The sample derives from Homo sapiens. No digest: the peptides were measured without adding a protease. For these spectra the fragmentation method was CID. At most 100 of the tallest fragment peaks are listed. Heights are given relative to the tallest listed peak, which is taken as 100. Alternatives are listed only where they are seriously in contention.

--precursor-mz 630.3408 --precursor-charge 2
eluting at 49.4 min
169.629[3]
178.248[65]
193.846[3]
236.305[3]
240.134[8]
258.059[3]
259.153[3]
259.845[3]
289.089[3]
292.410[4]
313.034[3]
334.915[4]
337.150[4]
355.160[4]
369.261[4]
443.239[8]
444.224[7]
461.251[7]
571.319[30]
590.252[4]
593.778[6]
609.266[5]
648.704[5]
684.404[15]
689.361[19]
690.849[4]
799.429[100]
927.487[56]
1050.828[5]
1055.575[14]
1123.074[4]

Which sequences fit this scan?
#1 RVLSDLDQKW 99%

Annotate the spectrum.
m/z 369.261: b3
m/z 443.239: y3-H2O
m/z 444.224: y3-NH3
m/z 461.251: y3
m/z 571.319: b5
m/z 684.404: b6
m/z 689.361: y5
m/z 799.429: b7
m/z 927.487: b8
m/z 1055.575: b9

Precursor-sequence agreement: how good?
Since the calculated m/z is 630.3408, the error works out to 0.0 ppm.

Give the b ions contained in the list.
b3, b5, b6, b7, b8 and b9.

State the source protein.
Tyrosine-protein phosphatase non-receptor type 23 (PTPN23, Q9H3S7), residues 642 to 651.

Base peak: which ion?
m/z 799.429 is identified as b7, representing the first 7 residues (RVLSDLD), charge 1+.